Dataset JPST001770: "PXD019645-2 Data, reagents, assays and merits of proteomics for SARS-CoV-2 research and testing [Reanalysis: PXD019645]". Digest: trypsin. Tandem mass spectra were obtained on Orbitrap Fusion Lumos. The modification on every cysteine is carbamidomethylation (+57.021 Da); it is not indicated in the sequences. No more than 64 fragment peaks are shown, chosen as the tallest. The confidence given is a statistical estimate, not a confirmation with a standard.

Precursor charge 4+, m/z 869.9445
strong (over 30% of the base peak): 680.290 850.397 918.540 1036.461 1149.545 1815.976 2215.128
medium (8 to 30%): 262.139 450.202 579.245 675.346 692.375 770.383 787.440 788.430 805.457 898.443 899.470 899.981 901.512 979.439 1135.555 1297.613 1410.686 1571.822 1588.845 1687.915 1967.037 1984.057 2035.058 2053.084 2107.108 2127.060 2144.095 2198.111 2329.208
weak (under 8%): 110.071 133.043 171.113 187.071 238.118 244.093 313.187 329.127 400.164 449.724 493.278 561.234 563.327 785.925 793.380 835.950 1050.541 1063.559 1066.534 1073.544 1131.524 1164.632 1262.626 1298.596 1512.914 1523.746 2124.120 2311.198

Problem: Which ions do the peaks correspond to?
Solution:
m/z 110.07: imm. H
m/z 133.04: imm. C(cam)
m/z 171.11: int(IG)
m/z 187.07: int(GE)
m/z 244.09: int(GEG)
m/z 262.14: y2
m/z 313.19: b3
m/z 329.13: int(PAC)
m/z 400.16: int(PACA)
m/z 450.20: y4
m/z 493.28: int(LHEL)
m/z 561.23: y5-18
m/z 563.33: b5
m/z 579.25: y5
m/z 675.35: b6-17
m/z 680.29: y6
m/z 692.38: b6
m/z 785.93: b14-18^2
m/z 787.44: b7-18
m/z 788.43: b7-17
m/z 793.38: y7
m/z 805.46: b7
m/z 835.95: b15-17^2
m/z 850.40: y8
m/z 899.98: b16-17^2
m/z 901.51: b8-17
m/z 918.54: b8
m/z 979.44: y9
m/z 1036.46: y10
m/z 1131.52: y11-18
m/z 1149.55: y11
m/z 1262.63: y12
m/z 1571.82: b14-17
m/z 1588.85: b14
m/z 1687.92: b15
m/z 1815.98: b16
m/z 1967.04: b18-17
m/z 1984.06: b18
m/z 2127.06: b19-17
m/z 2144.10: b19
m/z 2198.11: b20-17
m/z 2215.13: b20
m/z 2311.20: b21-17

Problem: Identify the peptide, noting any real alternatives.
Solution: QLALHELIPATTYHVQPACAIIGEGLTEGMDK
Confidence in the match: 0.99

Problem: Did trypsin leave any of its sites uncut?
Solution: Zero missed sites.

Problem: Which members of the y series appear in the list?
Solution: y2, y4, y5, y6, y7, y8, y9, y10, y11 and y12.